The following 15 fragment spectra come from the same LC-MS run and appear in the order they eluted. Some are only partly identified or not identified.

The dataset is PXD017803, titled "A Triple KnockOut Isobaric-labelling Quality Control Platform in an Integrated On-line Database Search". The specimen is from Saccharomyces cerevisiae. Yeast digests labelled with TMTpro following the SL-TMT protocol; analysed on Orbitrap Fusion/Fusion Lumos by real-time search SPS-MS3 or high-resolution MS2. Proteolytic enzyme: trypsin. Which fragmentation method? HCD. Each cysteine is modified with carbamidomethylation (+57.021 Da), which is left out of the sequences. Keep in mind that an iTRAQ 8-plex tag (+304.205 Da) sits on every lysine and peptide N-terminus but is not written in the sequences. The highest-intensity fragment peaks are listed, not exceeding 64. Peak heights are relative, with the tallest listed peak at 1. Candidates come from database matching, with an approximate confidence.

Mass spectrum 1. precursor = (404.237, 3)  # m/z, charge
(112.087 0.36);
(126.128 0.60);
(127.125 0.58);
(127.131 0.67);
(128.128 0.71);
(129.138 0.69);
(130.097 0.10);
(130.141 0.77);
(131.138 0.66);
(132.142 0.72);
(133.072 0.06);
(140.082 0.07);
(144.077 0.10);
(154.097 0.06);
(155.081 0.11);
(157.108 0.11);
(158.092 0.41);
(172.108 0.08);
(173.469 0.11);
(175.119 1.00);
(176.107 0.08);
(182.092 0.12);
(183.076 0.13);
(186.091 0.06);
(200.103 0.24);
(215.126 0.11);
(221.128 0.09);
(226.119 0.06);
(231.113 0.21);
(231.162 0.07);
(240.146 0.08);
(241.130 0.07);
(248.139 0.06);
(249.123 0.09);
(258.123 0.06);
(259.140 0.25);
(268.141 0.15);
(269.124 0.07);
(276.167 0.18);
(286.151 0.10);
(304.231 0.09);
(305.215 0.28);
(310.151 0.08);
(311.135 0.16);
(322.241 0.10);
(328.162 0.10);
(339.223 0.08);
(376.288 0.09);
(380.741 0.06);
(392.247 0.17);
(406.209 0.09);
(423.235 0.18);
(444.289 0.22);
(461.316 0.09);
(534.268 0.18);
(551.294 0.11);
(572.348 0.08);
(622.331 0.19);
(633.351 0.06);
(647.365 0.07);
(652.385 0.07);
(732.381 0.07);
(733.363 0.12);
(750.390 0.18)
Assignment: RQAQFTR, high, 98%
Annotated peaks:
m/z 112.087: immonium R-NH3
m/z 157.108: y1-H2O
m/z 158.092: y1-NH3
m/z 175.119: y1
m/z 231.162: b1++
m/z 259.140: y2-NH3
m/z 276.167: y2
m/z 305.215: whole tag
m/z 328.162: int(QAQ)
m/z 406.209: y3-NH3
m/z 423.235: y3
m/z 461.316: b1
m/z 534.268: y4-NH3
m/z 551.294: y4
m/z 572.348: b2-NH3
m/z 622.331: y5
m/z 732.381: y6-H2O
m/z 733.363: y6-NH3
m/z 750.390: y6

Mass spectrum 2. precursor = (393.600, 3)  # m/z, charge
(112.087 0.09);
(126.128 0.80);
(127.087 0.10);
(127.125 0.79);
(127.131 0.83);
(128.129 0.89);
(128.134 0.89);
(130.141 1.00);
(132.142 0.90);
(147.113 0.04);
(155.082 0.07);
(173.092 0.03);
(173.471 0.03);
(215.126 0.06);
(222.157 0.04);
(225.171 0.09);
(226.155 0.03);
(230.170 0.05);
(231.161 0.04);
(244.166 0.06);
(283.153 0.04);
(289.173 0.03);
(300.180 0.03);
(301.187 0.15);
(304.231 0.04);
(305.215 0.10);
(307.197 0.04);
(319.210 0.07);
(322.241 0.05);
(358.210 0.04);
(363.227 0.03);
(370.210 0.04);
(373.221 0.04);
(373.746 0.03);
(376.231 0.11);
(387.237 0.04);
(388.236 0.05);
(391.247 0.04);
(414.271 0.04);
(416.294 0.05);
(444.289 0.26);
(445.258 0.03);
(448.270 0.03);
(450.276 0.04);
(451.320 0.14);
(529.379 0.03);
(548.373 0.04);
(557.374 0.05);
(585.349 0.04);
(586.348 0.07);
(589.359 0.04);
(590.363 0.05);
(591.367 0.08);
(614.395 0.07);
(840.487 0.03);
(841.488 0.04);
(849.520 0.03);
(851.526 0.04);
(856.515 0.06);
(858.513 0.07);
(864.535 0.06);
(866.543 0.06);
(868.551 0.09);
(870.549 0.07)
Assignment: not identified

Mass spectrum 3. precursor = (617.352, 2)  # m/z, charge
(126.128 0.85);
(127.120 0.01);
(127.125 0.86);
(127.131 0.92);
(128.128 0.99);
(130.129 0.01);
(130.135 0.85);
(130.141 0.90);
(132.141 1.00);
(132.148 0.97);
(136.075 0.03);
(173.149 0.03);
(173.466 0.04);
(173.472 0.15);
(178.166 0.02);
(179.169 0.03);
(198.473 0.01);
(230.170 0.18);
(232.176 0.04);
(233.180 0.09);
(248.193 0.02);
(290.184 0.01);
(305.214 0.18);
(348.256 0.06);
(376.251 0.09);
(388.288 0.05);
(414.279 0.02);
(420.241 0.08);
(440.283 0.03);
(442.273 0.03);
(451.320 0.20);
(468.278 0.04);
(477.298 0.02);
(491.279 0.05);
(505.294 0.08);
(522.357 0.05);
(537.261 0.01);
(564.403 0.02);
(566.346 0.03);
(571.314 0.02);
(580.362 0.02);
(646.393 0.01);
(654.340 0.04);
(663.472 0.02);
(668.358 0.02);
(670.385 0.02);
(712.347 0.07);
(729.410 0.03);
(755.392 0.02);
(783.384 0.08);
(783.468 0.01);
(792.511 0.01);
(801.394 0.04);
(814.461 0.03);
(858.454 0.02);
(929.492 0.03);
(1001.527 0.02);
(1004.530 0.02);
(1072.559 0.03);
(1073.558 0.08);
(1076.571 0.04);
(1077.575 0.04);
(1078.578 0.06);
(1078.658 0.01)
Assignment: none found

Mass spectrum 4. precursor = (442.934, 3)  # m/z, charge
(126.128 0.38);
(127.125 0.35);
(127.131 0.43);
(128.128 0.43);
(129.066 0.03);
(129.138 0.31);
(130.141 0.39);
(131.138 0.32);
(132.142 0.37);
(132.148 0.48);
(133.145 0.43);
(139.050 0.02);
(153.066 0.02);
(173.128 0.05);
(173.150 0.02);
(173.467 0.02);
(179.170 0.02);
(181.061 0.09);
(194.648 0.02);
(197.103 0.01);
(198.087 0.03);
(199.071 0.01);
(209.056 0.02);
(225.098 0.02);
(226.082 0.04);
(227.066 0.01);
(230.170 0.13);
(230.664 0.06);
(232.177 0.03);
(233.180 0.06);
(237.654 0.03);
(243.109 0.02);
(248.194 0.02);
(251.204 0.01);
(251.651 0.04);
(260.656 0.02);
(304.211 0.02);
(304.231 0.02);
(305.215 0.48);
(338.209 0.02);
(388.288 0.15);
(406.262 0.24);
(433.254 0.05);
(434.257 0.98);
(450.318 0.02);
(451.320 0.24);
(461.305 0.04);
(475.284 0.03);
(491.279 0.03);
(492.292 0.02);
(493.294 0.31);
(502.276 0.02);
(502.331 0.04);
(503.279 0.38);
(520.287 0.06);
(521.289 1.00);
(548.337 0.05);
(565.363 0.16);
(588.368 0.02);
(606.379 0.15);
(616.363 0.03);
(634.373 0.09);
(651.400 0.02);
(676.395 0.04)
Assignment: TSASQPK, very low, 30% / other, medium, 70%
Annotated peaks:
m/z 305.215: whole tag
m/z 406.262: b1
m/z 451.320: y1
m/z 475.284: b2-H2O
m/z 493.294: b2

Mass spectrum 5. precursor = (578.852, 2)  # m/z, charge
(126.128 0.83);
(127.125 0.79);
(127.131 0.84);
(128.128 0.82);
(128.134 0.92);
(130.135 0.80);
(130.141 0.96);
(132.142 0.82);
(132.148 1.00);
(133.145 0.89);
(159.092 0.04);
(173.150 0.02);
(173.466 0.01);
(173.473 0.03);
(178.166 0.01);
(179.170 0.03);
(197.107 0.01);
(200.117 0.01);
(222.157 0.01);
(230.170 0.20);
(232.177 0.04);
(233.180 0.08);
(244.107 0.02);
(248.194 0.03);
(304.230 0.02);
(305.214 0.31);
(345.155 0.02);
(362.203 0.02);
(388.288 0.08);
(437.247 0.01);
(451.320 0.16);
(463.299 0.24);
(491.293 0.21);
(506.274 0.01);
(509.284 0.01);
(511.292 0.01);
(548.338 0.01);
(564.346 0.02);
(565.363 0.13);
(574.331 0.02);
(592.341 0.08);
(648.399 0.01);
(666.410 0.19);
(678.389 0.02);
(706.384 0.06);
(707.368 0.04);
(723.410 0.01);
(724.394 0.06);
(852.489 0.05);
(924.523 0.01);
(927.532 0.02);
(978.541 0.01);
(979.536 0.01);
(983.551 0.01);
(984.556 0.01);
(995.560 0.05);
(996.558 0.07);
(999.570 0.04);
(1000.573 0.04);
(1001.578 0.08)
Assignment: unknown

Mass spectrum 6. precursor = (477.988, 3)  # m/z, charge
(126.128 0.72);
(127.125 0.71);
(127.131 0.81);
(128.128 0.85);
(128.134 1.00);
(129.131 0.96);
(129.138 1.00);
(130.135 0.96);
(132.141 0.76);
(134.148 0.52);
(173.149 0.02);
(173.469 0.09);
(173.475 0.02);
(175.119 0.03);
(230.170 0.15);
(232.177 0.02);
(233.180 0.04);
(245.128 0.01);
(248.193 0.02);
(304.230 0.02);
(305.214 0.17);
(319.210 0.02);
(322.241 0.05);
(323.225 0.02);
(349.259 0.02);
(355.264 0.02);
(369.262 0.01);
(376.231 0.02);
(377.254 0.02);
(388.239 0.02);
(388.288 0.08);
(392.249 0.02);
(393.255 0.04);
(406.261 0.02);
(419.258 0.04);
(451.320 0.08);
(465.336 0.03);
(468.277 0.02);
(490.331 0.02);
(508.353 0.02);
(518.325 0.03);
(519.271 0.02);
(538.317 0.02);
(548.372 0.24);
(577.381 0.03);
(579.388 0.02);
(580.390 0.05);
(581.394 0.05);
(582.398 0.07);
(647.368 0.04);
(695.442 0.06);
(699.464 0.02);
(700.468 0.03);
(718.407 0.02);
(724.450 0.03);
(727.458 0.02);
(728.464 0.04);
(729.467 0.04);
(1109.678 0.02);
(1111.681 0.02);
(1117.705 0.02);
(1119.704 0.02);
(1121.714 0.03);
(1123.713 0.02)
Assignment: unassigned

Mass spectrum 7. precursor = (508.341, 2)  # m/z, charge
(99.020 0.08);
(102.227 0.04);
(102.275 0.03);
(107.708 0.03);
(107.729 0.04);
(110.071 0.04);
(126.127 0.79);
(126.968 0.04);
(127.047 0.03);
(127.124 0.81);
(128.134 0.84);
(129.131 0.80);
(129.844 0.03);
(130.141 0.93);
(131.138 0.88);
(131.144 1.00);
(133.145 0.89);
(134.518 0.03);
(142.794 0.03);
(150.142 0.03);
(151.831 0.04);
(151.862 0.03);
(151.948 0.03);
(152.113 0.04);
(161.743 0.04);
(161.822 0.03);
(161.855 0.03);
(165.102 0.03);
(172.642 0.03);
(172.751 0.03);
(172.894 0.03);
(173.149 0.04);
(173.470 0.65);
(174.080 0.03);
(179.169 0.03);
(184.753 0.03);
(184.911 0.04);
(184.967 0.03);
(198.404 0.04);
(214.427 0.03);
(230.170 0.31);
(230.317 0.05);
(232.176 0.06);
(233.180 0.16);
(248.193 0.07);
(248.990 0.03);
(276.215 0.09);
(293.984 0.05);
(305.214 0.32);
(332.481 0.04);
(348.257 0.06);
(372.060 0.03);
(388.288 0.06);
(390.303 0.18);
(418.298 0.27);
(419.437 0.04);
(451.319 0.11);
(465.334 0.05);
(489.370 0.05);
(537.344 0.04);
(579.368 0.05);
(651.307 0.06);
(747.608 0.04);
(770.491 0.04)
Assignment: unknown

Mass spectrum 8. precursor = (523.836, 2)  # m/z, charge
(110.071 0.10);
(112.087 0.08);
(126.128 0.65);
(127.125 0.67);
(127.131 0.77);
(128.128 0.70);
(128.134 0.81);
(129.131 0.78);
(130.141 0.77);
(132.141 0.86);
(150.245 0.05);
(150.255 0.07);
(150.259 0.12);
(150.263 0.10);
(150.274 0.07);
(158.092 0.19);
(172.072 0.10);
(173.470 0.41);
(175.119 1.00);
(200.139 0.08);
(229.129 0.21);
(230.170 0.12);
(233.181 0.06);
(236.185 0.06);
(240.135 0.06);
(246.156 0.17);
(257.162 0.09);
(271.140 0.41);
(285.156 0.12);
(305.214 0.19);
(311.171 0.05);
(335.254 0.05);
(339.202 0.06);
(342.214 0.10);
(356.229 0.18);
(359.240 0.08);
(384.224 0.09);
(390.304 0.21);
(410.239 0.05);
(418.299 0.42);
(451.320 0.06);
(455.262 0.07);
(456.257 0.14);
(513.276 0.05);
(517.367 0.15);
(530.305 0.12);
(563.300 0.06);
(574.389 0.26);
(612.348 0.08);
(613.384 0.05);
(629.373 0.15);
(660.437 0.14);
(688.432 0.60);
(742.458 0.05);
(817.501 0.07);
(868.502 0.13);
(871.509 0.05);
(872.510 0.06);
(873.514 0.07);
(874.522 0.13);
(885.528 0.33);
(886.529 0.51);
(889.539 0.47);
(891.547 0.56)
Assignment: IVGNIAR, fairly high, 95%
Annotated peaks:
m/z 112.087: immonium R-NH3
m/z 158.092: y1-NH3
m/z 175.119: y1
m/z 229.129: y2-NH3
m/z 246.156: y2
m/z 271.140: int(VGN)
m/z 285.156: int(GNI)
m/z 305.214: whole tag
m/z 342.214: y3-NH3
m/z 359.240: y3
m/z 384.224: int(VGNI)
m/z 390.304: a1
m/z 418.299: b1
m/z 456.257: y4-NH3
m/z 513.276: y5-NH3
m/z 517.367: b2
m/z 530.305: y5
m/z 574.389: b3
m/z 612.348: y6-NH3
m/z 629.373: y6
m/z 660.437: a4
m/z 688.432: b4

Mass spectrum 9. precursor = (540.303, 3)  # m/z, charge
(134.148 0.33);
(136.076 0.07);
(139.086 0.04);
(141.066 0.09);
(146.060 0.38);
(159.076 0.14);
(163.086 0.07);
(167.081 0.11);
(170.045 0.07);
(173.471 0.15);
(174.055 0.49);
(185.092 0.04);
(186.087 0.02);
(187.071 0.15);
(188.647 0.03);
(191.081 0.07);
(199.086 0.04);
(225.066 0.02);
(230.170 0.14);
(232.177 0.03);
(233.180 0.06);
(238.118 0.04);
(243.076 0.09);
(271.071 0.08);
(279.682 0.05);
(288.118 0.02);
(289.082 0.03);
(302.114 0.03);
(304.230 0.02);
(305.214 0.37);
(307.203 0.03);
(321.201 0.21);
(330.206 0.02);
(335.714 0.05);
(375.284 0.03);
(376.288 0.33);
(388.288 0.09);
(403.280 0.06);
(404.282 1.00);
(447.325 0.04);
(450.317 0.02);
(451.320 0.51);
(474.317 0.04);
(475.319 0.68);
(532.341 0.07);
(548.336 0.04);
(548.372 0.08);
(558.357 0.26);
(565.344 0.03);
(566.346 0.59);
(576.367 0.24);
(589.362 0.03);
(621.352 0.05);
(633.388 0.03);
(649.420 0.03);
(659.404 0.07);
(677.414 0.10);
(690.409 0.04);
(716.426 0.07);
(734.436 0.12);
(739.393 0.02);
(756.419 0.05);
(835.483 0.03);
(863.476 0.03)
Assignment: not identified

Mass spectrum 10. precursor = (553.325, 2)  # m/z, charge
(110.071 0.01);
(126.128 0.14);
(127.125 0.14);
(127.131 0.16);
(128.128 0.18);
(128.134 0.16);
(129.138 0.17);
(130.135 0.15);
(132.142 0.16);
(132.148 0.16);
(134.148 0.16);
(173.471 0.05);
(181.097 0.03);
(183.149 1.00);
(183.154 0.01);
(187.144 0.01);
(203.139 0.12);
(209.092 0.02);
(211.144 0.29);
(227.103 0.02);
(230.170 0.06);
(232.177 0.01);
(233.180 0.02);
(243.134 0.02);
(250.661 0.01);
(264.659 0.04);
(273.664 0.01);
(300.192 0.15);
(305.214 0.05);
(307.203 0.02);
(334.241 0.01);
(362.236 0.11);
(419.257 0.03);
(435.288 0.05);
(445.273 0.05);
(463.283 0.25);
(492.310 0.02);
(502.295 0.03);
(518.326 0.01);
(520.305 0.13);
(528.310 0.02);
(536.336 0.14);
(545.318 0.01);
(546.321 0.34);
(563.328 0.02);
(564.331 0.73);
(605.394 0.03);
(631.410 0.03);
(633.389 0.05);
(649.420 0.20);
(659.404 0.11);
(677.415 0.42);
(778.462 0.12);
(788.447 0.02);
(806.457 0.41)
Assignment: GTTLEPIA, fairly high, 90%
Annotated peaks:
m/z 183.149: int(PI-CO)
m/z 203.139: y2
m/z 209.092: int(EP-H2O)
m/z 211.144: int(PI)
m/z 227.103: int(EP)
m/z 243.134: int(LE)
m/z 300.192: y3
m/z 305.214: whole tag
m/z 334.241: a1
m/z 362.236: b1
m/z 435.288: a2
m/z 445.273: b2-H2O
m/z 463.283: b2
m/z 536.336: a3
m/z 546.321: b3-H2O
m/z 564.331: b3
m/z 649.420: a4
m/z 659.404: b4-H2O
m/z 677.415: b4
m/z 778.462: a5
m/z 788.447: b5-H2O
m/z 806.457: b5

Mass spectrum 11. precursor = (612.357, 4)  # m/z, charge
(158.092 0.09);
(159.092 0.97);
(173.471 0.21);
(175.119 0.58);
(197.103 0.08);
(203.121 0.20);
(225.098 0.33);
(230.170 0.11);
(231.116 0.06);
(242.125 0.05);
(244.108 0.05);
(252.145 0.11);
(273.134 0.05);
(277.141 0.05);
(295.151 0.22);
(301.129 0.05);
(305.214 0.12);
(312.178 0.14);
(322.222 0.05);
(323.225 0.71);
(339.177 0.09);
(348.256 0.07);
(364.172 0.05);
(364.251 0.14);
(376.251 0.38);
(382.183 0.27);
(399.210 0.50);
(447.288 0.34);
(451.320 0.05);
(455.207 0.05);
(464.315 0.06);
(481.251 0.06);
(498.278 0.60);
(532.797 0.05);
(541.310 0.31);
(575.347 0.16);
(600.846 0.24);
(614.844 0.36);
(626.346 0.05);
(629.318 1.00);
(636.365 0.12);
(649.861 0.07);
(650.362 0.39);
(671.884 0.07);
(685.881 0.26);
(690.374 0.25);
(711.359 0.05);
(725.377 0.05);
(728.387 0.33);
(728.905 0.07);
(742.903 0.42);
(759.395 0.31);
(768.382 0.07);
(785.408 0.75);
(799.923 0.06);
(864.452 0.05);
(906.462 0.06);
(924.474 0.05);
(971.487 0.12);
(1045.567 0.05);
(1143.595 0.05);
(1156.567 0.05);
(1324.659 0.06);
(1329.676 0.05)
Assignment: unknown

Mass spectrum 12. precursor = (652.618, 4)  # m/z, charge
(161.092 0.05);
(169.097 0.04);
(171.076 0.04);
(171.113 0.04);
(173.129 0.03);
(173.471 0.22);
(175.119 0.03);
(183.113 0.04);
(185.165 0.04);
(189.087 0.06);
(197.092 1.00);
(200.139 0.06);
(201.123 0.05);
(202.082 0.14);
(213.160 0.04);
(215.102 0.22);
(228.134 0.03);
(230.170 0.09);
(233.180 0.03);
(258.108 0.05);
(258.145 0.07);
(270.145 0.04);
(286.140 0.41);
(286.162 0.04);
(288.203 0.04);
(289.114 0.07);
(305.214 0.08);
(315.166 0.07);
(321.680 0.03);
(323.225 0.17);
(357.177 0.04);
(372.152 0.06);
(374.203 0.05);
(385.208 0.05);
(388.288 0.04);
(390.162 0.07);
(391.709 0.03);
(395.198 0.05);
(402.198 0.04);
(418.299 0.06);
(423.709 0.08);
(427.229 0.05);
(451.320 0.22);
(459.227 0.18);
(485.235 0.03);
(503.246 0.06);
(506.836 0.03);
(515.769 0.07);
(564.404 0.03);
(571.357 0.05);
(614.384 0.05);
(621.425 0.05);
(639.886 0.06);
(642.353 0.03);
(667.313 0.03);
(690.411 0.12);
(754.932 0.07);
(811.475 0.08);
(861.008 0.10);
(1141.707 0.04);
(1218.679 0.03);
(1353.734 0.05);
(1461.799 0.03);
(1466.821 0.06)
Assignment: not identified

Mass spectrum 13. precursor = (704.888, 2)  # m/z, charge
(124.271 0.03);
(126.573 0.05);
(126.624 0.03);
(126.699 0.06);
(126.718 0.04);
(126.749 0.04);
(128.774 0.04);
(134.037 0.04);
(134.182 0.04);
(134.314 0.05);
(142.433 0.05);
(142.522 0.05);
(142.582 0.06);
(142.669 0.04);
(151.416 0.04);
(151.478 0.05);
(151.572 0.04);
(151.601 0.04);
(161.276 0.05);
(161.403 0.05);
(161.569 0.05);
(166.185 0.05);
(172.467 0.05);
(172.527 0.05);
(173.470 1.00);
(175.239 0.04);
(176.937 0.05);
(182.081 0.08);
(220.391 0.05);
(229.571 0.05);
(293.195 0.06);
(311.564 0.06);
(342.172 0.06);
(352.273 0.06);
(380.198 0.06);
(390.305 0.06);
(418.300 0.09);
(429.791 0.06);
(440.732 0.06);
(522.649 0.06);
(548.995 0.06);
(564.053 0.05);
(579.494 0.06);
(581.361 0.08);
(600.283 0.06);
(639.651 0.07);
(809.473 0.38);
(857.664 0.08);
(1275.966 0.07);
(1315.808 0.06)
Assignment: no peptide assigned

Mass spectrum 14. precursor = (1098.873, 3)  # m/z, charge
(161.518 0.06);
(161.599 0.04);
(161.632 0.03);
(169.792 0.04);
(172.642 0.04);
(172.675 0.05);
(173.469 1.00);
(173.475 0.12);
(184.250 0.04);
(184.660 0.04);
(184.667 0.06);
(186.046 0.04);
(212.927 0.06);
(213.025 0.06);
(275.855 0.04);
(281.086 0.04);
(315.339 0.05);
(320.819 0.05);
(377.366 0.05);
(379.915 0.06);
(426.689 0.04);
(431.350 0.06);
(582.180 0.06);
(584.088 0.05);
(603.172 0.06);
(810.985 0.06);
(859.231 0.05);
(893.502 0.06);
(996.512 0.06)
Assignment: unassigned

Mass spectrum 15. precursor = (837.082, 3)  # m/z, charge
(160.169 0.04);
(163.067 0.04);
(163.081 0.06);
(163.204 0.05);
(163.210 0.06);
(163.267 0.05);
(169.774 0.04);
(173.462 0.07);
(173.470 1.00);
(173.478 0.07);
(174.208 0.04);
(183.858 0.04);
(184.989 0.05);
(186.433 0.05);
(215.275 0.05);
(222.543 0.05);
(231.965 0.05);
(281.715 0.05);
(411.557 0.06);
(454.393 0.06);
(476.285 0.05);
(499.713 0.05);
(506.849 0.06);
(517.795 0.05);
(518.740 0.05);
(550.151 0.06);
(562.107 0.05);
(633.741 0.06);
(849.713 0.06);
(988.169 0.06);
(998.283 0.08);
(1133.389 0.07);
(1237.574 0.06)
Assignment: no reliable match